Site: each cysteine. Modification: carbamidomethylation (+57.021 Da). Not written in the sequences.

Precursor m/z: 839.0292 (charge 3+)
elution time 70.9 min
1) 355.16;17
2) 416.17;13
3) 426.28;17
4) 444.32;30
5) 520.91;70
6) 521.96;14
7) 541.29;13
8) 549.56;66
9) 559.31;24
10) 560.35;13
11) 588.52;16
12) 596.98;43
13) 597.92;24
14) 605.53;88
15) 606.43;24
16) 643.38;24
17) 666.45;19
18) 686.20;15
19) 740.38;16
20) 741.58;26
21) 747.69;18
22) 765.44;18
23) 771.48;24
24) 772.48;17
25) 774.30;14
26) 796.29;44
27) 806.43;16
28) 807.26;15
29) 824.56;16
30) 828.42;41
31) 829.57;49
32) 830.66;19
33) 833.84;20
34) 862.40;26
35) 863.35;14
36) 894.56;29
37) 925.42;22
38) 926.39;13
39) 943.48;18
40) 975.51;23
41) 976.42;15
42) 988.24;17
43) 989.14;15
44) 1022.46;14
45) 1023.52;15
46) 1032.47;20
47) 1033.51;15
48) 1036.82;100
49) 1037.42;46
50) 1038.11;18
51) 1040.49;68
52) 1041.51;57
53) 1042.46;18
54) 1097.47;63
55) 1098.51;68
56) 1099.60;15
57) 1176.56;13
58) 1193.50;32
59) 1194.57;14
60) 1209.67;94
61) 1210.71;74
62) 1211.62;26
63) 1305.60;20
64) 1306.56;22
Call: EAGDAPPDDGPPGELGPDGPDGPEEK, probability 99%
Mods: none
Molecular formula: C105H155N27O45
Theoretical neutral mass: 2514.0670 Da
Precursor error: -0.5 ppm
Organism: Homo sapiens
Termini: one end was not made by the enzyme
Fragment ions: y_5 559.31; y_7 771.48; y_8 828.42; y_9 943.48; y_10 1040.49; y_10 2+ 520.91; y_11 1097.47; y_11 2+ 549.56; y_15 2+ 747.69; y_16 2+ 796.29; y_17 2+ 824.56; y_20 2+ 988.24; y_21 2+ 1036.82; y_25 2+ 1193.50; b_5 444.32; b_6 541.29; b_10 925.42; b_11 1022.46; b_13 1176.56; b_14 1305.60; b_4-H2O 355.16; a_5 416.17; y_10 isotope 1041.51

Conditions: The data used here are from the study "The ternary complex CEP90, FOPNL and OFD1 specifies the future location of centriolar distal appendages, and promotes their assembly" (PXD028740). Sampled organism(s): Homo sapiens. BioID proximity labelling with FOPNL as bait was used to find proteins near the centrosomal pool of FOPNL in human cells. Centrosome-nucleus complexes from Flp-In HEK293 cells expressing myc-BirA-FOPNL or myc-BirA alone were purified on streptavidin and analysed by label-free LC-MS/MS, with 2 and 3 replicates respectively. Sample conditions: strain: HEK293 Flp-In T-REx; material: centrosome-nucleus complexes; extract: streptavidin pull-down (BioID). Proteolytic enzyme: trypsin. Tandem mass spectra were obtained on Orbitrap Fusion by means of CID fragmentation. MS2 resolution: low (0.5 m/z tolerance).